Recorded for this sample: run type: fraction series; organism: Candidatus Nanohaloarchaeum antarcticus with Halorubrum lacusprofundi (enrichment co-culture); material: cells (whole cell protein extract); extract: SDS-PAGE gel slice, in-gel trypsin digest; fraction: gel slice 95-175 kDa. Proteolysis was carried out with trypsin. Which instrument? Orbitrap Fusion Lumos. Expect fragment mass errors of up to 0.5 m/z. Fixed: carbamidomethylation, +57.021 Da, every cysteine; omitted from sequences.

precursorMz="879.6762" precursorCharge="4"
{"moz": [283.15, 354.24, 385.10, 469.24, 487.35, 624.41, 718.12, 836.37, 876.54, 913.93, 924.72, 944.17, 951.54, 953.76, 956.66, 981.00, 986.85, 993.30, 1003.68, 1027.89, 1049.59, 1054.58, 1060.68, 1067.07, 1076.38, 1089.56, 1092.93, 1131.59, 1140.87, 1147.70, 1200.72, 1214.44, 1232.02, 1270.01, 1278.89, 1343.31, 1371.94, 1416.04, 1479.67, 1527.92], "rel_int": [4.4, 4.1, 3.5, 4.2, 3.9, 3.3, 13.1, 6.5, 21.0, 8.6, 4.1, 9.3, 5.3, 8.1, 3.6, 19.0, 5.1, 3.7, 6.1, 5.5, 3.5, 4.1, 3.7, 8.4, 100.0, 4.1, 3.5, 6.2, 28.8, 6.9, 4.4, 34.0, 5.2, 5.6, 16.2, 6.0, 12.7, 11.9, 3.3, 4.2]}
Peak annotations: 1076.38 = y20++; 1214.44 = y22++; 1140.87 = y21++; 876.54 = y8; 981.00 = y27-H2O+++; 1278.89 = y23++; 718.12 = y20+++; 1371.94 = y25++; 944.17 = y26+++; 913.93 = y17++; 1067.07 = y20-H2O++ or y30-NH3+++; 1131.59 = y21-H2O++; 1343.31 = y24++; 1027.89 = y19++; 283.15 = b4-H2O; 1200.72 = y11; 469.24 = b6-H2O; 1527.92 = y14; 1089.56 = b12; 354.24 = b5-H2O; 487.35 = b6; 1479.67 = y27++
Best candidate: AGATADAESGEEFEPVEAARPETPVKPMTATEVK [0.90]
Mass error: -0.5 ppm; Share of listed intensity explained: 77%; Cleavages seen: 14 of 33; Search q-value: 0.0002; Neutral mass: 3514.676 Da